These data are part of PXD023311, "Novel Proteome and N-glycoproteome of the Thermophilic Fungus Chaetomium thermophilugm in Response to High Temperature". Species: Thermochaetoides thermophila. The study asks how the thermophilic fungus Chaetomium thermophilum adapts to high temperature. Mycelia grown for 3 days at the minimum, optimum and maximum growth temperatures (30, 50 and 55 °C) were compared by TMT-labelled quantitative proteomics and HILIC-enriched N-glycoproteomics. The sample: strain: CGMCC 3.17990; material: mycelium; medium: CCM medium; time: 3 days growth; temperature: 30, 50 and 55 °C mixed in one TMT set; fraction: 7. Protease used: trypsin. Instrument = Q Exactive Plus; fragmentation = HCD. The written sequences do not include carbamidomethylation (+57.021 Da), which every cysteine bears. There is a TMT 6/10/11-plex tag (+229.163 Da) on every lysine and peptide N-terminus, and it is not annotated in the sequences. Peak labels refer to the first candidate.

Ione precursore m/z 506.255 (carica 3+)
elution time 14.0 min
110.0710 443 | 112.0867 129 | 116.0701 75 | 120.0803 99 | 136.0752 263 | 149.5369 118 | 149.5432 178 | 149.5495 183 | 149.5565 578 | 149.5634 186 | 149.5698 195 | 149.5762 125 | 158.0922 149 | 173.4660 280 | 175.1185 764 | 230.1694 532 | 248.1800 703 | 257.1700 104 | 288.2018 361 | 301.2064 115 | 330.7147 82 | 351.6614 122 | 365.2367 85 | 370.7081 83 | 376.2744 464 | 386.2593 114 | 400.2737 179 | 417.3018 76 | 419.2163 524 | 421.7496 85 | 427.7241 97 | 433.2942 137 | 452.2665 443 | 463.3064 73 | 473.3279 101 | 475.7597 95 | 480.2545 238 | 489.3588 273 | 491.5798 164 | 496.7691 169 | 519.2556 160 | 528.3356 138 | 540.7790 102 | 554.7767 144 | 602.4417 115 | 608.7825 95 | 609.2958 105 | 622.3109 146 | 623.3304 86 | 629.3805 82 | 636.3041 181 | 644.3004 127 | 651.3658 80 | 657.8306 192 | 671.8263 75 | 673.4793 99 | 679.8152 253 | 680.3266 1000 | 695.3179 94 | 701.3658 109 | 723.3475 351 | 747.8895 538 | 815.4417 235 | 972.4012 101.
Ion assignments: y1 = 175.1185, y4 = 480.2545, y5 = 609.2958, y6 = 680.3266, y11^2 = 608.7825, b1 = 301.2064, b2 = 400.2737, b3 = 528.3356, b4 = 629.3805, y1-NH3 = 158.0922, y9-NH3 = 972.4012, imm. R-NH3 = 112.0867, imm. Y = 136.0752, intact tag = 230.1694
Peptide matches:
1. AVQTADAEAYAR + a sodium ion in place of a proton (+21.982 Da) (site open) 0.90
Protein: GTP-binding protein ypt5 (CTHT_0073810, G0SHY4); Measured neutral mass: 1515.743 Da